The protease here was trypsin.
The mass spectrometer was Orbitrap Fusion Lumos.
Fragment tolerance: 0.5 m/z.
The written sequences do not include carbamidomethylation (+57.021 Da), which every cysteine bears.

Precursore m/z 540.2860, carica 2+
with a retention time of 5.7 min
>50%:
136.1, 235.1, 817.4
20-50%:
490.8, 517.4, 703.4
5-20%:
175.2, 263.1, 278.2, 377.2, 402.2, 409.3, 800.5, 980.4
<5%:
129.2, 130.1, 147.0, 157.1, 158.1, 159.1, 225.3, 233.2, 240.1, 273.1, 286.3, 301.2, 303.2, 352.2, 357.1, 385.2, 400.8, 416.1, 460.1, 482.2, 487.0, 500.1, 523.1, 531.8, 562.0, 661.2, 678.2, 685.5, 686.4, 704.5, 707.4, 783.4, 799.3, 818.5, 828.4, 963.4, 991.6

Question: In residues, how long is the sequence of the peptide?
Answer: It has 8 residues.

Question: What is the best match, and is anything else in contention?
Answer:
1. VYNWDVKR (near certain, 99%)

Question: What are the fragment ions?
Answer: Y immonium at 136.1, W immonium at 159.1, y1 at 175.2, a2 at 235.1, b2 at 263.1, y2 at 303.2, y5 2+ at 352.2, b3 at 377.2, y3-NH3 at 385.2, y3 at 402.2, y6 2+ at 409.3, y7 2+ at 490.8, y4 at 517.4, y5-NH3 at 686.4, y5 at 703.4, y5 M+1 at 704.5, y6-NH3 at 800.5, y6 at 817.4, y6 M+1 at 818.5, y7 at 980.4